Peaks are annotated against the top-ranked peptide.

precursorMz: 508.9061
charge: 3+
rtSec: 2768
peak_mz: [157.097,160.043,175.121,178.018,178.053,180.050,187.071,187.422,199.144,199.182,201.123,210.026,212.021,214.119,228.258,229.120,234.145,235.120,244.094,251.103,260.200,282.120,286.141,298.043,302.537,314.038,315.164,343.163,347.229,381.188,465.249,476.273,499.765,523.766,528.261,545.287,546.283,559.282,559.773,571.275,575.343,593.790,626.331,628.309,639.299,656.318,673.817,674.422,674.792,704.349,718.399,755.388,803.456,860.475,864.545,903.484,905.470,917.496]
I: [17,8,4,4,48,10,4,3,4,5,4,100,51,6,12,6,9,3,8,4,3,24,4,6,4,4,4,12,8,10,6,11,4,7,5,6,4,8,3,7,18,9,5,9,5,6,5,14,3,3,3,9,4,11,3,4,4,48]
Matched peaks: 282.120 b2, 381.188 b3, 523.766 b9^2+, 528.261 b4, 559.282 b10^2+, 639.299 b11^2+, 656.318 b5, 673.817 b12-H2O^2+, 755.388 b6
Proposed peptide: SH[+57.0215]VFQVPHGAC[+57.0215]SAA [very low, 25%]; [+57.0215]-SHVFQVPHGAC[+57.0215]SAA [very low, 10%]
The doubt is over which residue is modified.

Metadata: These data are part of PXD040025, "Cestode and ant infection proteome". The sample material stems from Temnothorax nylanderi. The sample was digested using trypsin. Instrument and fragmentation method: Q Exactive HF, HCD.